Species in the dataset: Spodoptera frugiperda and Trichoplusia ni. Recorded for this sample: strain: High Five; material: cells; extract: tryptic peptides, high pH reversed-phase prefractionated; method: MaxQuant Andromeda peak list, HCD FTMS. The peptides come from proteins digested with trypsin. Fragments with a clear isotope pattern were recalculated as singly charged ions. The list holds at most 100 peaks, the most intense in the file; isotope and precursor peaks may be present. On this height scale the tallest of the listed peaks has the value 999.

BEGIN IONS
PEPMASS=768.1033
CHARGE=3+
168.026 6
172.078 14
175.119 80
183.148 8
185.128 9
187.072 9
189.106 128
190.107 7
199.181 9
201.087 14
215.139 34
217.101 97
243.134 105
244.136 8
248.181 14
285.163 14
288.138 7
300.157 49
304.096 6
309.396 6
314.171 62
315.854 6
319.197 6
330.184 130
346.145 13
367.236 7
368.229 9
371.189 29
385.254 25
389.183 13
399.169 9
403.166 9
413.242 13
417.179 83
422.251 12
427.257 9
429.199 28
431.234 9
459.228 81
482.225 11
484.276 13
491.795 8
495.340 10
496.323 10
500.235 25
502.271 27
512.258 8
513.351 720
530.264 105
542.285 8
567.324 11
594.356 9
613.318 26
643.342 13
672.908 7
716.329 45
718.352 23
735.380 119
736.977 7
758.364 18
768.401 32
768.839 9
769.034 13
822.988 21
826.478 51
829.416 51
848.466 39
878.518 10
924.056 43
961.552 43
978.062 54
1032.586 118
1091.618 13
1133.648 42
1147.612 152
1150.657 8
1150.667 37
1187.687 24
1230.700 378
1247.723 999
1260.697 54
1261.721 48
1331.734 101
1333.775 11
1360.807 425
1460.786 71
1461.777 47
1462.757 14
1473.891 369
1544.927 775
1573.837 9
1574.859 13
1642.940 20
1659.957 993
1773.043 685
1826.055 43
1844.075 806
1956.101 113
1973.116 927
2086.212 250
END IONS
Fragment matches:
mz,ion
175.119,y1 +R
385.254,y3 +PL
513.351,y4 +K
826.478,y7 +PTD
491.795,y8(2+) +R
1150.667,y10 +PA
1247.723,y11 +P
1360.807,y12 +L
1473.891,y13 +I
1544.927,y14 +A
1659.957,y15 +D
1773.043,y16 +L
1844.075,y17 +A
1973.116,y18 +E
2086.212,y19 +I
217.101,b2 +CL
330.184,b3 +I
459.228,b4 +E
530.264,b5 +A
643.342,b6 +L
829.416,b8 +DA
368.229,y3-17
495.340,y4-18
496.323,y4-17
1133.648,y10-17
567.324,y10-17(2+)
1230.700,y11-17
1642.940,y15-17
878.518,y16-17(2+)
1826.055,y17-18
1956.101,y18-17
978.062,y18-18(2+)
512.258,b5-18
189.106,a2
431.234,a4
502.271,a5
185.128,int AL
187.072,int DA
201.087,int EA
215.139,int IE-28
243.134,int IE
300.157,int ALD
314.171,int IEA
413.242,int LDAI
422.251,int PPAR
427.257,int LIEA
429.199,int EALD
190.107,a2 13C
244.136,int IE 13C
Possible sequences:
#1 CLIEALDAILPPARPTDKPLR [99%]
Intensity explained: 86% | Bonds covered: 15 of 20 | Measured neutral mass: 2301.288 Da